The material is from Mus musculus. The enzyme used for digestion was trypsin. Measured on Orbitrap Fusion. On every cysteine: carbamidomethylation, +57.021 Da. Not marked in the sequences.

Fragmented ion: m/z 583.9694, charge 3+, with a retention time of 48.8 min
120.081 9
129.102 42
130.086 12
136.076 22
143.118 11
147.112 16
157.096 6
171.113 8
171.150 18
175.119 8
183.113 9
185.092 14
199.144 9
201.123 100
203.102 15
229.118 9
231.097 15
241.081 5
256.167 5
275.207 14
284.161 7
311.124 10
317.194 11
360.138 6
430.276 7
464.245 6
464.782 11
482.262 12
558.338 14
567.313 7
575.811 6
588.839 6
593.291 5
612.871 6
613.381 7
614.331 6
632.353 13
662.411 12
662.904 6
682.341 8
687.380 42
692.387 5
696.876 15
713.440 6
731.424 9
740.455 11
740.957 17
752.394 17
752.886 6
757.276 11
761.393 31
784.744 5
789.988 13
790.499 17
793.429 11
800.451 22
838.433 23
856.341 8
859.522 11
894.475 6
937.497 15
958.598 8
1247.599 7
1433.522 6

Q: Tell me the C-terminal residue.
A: Lysine (K).

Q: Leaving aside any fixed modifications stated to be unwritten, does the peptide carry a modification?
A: No modification to report.

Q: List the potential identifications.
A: DIEESSMVKVELDKK (near certain)

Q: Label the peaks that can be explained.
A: 129.102 (y1-H2O), 130.086 (y1-NH3), 147.112 (y1), 201.123 (a2), 229.118 (b2), 275.207 (y2), 588.839 (y10²⁺), 632.353 (y5), 696.876 (y12²⁺), 731.424 (y6), 752.394 (y13-H2O²⁺), 752.886 (y13-NH3²⁺), 761.393 (y13²⁺), 859.522 (y7), 958.598 (y8), 1247.599 (b11)